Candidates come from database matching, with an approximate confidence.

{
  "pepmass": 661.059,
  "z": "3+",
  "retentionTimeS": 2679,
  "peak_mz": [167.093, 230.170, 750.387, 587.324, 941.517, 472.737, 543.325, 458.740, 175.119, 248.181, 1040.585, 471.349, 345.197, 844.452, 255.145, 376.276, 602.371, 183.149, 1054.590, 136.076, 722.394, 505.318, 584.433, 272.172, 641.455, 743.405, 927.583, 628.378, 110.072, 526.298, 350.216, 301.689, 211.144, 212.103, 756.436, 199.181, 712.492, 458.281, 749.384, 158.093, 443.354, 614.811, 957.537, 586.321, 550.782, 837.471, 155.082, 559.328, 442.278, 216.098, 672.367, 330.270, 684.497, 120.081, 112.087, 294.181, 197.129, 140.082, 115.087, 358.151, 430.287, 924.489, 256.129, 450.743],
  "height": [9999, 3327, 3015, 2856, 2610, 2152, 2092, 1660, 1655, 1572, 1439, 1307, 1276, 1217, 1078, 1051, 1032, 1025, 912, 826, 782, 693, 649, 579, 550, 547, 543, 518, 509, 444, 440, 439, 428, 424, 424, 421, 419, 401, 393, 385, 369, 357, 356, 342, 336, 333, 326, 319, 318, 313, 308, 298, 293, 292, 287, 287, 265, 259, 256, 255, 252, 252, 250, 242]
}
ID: K(+229.16)LIGATNPLTAEPGTIR
Assignment confidence: 90%
Lower-ranked matches: (+229.16)-KLIGATNPLTAEPGTIR (confidence 10%)
Modified residues: a TMT 6/10/11-plex tag on K1
Molecular formula: C85[13C]4H154N23[15N]O26
Calculated monoisotopic mass: 1980.1571 Da
Protein match: Nucleoside diphosphate kinase (ndk, P50590)
Species: Synechococcus elongatus
Measured neutral mass: 1980.155 Da
Matched peaks, taking the likeliest candidate:
  230.170 intact tag
  543.325 y5
  175.119 y1
  471.349 b2
  844.452 y8
  1054.590 y10
  584.433 b3
  641.455 b4
  743.405 y7
  927.583 b7
  526.298 y5-NH3
  712.492 b5
  158.093 y1-NH3
  443.354 a2
  957.537 y9
  672.367 y6
  330.270 a1
  684.497 a5
  112.087 R-NH3 immonium
  256.129 int PGT

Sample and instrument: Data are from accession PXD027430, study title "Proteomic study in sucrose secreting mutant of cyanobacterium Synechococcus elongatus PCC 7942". Sample species: Synechococcus elongatus PCC 7942 = FACHB-805. The peptides come from proteins digested with trypsin. The instrument used was Q Exactive HF.